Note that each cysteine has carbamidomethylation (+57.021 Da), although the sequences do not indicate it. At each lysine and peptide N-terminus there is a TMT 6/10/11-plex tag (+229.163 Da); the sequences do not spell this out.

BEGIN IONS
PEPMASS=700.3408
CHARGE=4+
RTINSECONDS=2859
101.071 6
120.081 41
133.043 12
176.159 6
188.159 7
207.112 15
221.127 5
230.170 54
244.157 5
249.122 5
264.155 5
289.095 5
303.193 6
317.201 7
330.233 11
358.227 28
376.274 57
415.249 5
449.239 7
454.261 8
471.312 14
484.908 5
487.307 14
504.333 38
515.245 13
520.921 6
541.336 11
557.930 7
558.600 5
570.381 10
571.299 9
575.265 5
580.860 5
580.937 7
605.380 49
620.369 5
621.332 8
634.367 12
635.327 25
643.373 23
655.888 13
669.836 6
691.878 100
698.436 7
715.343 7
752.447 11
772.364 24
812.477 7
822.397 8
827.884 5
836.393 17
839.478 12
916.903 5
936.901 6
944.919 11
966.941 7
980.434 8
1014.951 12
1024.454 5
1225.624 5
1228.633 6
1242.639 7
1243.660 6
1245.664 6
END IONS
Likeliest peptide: SHTGERPFQCNQCGASFTQK
Probability: 0.99
Next best: none in contention
Modified residues: only the fixed ones; Theoretical neutral mass: 2797.3430 Da; Mass error: -3.2 ppm; Intensity explained: 55%; Cleavages seen: 14 of 19; Residues whose order the peaks leave open: T3-R6, P7-F8, C13-G14
Peak labels: Q immonium at 101.07; F immonium at 120.08; C(cam) immonium at 133.04; internal FT-CO at 221.13; cleaved tag at 230.17; y2-NH3(2+) at 244.16; internal FT at 249.12; internal QC at 289.10; y3(2+) at 303.19; b1 at 317.20; y1 at 376.27; b6(2+) at 449.24; b2 at 454.26; y2-NH3 at 487.31; y2 at 504.33; b11(3+) at 515.25; b12(3+) at 557.93; b8(2+) at 571.30; y3 at 605.38; b9(2+) at 635.33; b10(2+) at 715.34; y4 at 752.45; b11(2+) at 772.36; b12-NH3(2+) at 827.88; b12(2+) at 836.39; y5 at 839.48; b14(2+) at 944.92; b15(2+) at 980.43; b16-H2O(2+) at 1014.95

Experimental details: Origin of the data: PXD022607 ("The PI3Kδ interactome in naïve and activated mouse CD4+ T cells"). The sample derives from Mus musculus. Conditions of this sample: material: CD4+ T cell blasts; extract: streptavidin affinity purification; mixed: p110δ-AviTag vs control pull-down, unstimulated vs TCR-stimulated. Peptides were generated by digestion with trypsin. Spectra were recorded on Q Exactive Plus using HCD fragmentation.